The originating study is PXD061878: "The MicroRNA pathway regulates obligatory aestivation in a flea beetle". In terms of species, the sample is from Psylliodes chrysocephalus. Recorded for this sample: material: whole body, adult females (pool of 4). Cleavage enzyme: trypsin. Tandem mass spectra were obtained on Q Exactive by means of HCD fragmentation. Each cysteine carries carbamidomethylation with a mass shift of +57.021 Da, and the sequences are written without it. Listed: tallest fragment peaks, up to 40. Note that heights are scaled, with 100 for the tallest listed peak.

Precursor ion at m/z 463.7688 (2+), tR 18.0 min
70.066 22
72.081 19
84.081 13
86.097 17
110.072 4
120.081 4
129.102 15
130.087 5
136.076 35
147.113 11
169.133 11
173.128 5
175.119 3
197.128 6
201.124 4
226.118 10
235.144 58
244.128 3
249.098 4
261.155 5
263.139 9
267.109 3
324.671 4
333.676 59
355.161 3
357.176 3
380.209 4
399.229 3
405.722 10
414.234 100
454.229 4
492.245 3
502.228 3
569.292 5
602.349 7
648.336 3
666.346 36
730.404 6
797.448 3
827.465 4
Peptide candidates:
1. VPQEVLNK - high
Formula: C41H71N11O13
Calculated mass: 925.5233 Da
Precursor mass error: -0.3 ppm
Explained intensity: 52%
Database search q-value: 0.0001
Source protein: Selenide, water dikinase (PSYICH_LOCUS10126, A0A9P0D3E2)
Position in protein: 60-67
Order taken from the database: V5-L6
Fragment annotation: 70.066 Imm-P, 72.081 Imm-V, 84.081 Imm-K-NH3, 86.097 Imm-L/I, 129.102 y1-H2O, 130.087 y1-NH3, 147.113 y1, 169.133 a2, 197.128 b2, 226.118 internal PQ, 244.128 y2-NH3, 261.155 y2, 355.161 internal PQE, 357.176 internal QEV, 405.722 y7-NH3²⁺, 414.234 y7²⁺, 454.229 b4, 602.349 y5, 730.404 y6, 827.465 y7